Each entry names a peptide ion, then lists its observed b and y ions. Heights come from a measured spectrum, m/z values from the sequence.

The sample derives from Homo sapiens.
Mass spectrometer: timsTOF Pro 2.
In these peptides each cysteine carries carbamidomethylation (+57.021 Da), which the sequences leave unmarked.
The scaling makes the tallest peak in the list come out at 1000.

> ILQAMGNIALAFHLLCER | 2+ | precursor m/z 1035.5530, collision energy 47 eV
614.333/246 = b6
690.360/1000 = y5
827.419/175 = y6
974.488/421 = y7
1045.525/175 = y8
1229.646/737 = y10
1380.746/368 = b13
1513.794/684 = y13

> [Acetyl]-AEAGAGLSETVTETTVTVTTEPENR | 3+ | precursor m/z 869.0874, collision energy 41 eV
243.098/336 = b2
289.162/252 = y2
314.135/878 = b3
371.156/1000 = b4
442.193/738 = b5
499.215/374 = b6
515.257/234 = y4
612.299/448 = b7
644.300/234 = y5
674.341/224 = y12^2
745.348/280 = y6
846.395/93 = y7
945.464/224 = y8
1046.511/131 = y9
1146.564/93 = y22^2
1246.627/439 = y11

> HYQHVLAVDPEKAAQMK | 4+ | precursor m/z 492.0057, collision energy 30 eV
278.153/699 = y2
283.627/488 = b4^2
301.130/179 = b2
333.161/537 = b5^2
389.703/203 = b6^2
406.212/219 = y3
425.222/927 = b7^2
429.188/333 = b3
451.742/724 = y8^2
477.249/203 = y4
509.255/1000 = y9^2
532.270/268 = b9^2
548.286/358 = y5
566.247/886 = b4
594.308/463 = y11^2
645.317/211 = b11^2
665.315/350 = b5
676.381/114 = y6
700.384/618 = y13^2
778.399/179 = b6
780.402/219 = b14^2
805.424/268 = y7
849.437/81 = b7
902.476/398 = y8
1063.532/98 = b9
1187.609/358 = y11

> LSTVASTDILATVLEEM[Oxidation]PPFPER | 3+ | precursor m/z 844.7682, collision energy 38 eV
371.698/902 = y6^2
401.214/647 = y3
401.239/980 = b4
472.277/1000 = b5
742.388/824 = y6
889.424/235 = y7
1147.509/216 = y9
1173.636/216 = b12
1260.593/902 = y10
1460.709/745 = y12

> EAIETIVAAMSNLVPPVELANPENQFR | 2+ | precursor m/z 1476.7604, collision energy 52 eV
450.246/1000 = y3
756.414/493 = b7
790.384/329 = y6
898.488/370 = b9
904.427/137 = y7
975.464/356 = y8
1088.548/164 = y9
1116.561/288 = b11
1217.591/397 = y10
1230.604/151 = b12
1343.688/370 = b13
1442.756/753 = b14
1510.765/945 = y13
1609.833/137 = y14